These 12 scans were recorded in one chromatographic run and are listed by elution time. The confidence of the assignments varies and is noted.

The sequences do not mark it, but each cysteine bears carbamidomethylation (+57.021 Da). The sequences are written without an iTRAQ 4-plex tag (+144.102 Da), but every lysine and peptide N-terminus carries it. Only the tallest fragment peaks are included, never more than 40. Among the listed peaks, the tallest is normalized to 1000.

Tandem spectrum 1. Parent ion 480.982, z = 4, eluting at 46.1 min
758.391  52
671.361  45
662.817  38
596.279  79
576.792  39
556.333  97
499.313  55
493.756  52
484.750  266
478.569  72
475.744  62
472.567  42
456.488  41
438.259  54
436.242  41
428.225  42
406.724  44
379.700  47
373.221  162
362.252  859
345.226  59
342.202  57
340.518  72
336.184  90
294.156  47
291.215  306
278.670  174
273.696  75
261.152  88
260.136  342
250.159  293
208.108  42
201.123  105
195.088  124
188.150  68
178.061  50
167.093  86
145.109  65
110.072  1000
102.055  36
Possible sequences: none found

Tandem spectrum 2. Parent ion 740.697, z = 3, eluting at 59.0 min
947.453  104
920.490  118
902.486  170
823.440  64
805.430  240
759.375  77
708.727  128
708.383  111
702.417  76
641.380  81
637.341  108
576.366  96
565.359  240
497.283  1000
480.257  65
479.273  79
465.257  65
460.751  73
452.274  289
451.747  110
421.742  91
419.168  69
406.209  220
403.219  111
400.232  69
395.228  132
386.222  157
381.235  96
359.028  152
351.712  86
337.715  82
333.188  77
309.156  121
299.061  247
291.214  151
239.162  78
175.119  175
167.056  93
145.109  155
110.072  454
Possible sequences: no peptide assigned

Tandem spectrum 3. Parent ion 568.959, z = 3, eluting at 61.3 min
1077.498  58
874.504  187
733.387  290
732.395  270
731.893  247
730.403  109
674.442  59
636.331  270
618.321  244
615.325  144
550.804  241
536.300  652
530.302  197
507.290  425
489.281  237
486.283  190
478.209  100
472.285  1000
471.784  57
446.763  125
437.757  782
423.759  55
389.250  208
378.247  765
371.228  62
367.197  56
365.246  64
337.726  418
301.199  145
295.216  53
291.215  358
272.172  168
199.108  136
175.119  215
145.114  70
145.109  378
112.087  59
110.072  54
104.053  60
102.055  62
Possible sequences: none found

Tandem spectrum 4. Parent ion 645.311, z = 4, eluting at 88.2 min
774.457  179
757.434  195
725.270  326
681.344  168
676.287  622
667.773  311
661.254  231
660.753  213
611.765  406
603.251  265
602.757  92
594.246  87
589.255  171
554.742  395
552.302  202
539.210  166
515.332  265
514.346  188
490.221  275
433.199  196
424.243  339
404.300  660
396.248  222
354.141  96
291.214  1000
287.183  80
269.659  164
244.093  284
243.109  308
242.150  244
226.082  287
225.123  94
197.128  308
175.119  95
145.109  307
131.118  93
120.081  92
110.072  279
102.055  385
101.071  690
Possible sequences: no peptide assigned

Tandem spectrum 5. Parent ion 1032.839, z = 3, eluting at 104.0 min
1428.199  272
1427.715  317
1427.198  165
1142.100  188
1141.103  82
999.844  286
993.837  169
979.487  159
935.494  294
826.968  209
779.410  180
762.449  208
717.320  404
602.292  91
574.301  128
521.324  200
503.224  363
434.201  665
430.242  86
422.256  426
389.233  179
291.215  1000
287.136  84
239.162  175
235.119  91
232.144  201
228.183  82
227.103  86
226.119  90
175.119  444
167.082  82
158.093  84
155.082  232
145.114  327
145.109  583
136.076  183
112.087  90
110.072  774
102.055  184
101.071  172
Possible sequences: not identified

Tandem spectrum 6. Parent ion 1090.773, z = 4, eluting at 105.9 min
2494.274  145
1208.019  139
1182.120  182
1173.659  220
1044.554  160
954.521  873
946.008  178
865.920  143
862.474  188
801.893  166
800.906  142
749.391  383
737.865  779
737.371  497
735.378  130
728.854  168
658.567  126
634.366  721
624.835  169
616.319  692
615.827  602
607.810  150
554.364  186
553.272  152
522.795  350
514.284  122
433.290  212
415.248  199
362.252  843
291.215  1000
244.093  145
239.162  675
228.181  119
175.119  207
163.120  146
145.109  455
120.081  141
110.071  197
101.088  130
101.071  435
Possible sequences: not identified

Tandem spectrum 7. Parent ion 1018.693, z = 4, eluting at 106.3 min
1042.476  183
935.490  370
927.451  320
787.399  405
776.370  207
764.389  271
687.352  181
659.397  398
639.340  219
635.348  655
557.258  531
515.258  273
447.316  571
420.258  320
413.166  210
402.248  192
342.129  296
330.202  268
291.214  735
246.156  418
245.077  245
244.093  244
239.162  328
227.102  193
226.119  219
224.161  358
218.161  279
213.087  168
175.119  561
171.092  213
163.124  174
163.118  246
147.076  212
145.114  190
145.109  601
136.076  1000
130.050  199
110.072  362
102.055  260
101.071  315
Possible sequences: none found

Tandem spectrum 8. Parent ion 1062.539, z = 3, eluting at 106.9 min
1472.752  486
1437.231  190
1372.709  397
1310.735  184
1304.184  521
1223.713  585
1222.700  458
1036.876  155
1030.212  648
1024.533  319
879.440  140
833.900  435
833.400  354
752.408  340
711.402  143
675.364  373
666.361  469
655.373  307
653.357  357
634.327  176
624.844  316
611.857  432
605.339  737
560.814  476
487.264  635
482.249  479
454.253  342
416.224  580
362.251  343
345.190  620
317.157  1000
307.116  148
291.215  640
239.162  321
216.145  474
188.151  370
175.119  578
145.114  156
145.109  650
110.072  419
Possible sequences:
#1 AEHGSGLTRTPSSEEIS[Phospho]PTKFPGLYR | 25%
#2 AEHGS[Phospho]GLTRTPSSEEISPTKFPGLYR | 20%
#3 AEHGSGLTRT[Phospho]PSSEEISPTKFPGLYR | 15%
#4 AEHGSGLTRTPS[Phospho]SEEISPTKFPGLYR | 10%
Fragment ions, assuming the first:
1472.752  486 ?
1437.231  190 ?
1372.709  397 ?
1310.735  184 ?
1304.184  521 ?
1223.713  585 y(9) isotope
1222.700  458 y(9)
1036.876  155 ?
1030.212  648 ?
1024.533  319 ?
879.440  140 b(8)-H2O
833.900  435 b(15)-NH3^2
833.400  354 b(15)-H2O^2
752.408  340 y(6)
711.402  143 ?
675.364  373 ?
666.361  469 ?
655.373  307 ?
653.357  357 ?
634.327  176 ?
624.844  316 ?
611.857  432 y(9)^2
605.339  737 y(5)
560.814  476 ?
487.264  635 ?
482.249  479 b(3)
454.253  342 a(3)
416.224  580 ?
362.251  343 ?
345.190  620 b(2)
317.157  1000 ?
307.116  148 ?
291.215  640 ?
239.162  321 ?
216.145  474 b(1)
188.151  370 a(1)
175.119  578 y(1)
145.114  156 ?
145.109  650 intact tag
110.072  419 immonium H

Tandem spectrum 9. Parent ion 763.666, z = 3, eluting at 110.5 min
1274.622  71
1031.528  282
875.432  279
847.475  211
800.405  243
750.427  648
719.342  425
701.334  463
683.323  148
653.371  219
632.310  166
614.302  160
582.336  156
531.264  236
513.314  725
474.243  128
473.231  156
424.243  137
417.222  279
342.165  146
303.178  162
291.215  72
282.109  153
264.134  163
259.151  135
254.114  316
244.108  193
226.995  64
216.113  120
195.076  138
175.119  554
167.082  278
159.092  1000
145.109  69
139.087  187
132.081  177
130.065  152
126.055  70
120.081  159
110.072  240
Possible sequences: no confident match

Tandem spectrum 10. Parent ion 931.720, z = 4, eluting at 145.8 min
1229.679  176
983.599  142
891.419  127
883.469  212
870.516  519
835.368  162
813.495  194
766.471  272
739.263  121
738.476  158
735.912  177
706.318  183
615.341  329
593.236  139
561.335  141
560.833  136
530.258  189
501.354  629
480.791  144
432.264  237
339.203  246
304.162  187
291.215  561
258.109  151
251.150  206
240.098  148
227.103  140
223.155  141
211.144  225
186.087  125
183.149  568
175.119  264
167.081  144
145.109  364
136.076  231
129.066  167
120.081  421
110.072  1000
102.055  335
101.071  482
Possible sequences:
#1 LSRPPAPPPGDLQYSFFSSPSLANSIRS[Phospho]PEER | 40%
#2 LSRPPAPPPGDLQYSFFSS[Phospho]PSLANSIRSPEER | 10%
#3 LSRPPAPPPGDLQY[Phospho]SFFSSPSLANSIRSPEER | 10%
#4 LSRPPAPPPGDLQYSFFSSPSLANS[Phospho]IRSPEER | 10%
Fragment ions, assuming the first:
1229.679  176 b(11)
983.599  142 ?
891.419  127 ?
883.469  212 ?
870.516  519 ?
835.368  162 ?
813.495  194 ?
766.471  272 b(6)
739.263  121 ?
738.476  158 a(6)
735.912  177 b(13)^2
706.318  183 ?
615.341  329 b(11)^2
593.236  139 ?
561.335  141 ?
560.833  136 ?
530.258  189 y(4)
501.354  629 ?
480.791  144 b(8)^2
432.264  237 b(7)^2
339.203  246 ?
304.162  187 y(2)
291.215  561 ?
258.109  151 ?
251.150  206 ?
240.098  148 ?
227.103  140 ?
223.155  141 ?
211.144  225 ?
186.087  125 ?
183.149  568 ?
175.119  264 y(1)
167.081  144 ?
145.109  364 intact tag
136.076  231 immonium Y
129.066  167 ?
120.081  421 immonium F
110.072  1000 ?
102.055  335 immonium E
101.071  482 immonium Q

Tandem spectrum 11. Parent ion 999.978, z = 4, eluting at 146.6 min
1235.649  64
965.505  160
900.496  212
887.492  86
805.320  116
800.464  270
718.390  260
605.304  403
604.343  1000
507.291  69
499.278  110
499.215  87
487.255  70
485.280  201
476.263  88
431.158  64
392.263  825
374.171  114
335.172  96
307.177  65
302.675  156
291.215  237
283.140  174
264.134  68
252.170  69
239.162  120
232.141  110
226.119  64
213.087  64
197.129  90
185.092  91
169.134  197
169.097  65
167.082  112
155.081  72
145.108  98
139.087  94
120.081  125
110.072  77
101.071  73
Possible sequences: none found

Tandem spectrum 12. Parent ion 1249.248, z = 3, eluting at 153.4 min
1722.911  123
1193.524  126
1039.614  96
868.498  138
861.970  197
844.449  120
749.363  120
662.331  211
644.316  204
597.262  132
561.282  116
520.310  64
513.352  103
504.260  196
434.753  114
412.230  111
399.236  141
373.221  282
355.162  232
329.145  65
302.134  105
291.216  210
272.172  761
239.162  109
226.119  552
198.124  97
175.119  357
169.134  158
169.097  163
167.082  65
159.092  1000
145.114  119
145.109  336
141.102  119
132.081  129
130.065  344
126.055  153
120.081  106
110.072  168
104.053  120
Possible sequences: no peptide assigned

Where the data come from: The sample comes from Mus musculus. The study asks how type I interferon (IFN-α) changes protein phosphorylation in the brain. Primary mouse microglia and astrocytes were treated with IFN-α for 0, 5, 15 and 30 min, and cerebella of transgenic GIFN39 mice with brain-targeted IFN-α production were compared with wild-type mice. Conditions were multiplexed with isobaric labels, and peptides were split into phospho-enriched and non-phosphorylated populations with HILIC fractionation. The sample: material: primary astrocytes; extract: singly phosphorylated peptides; fraction: 2. Enzyme used for proteolysis: trypsin. MS/MS acquired on Q Exactive.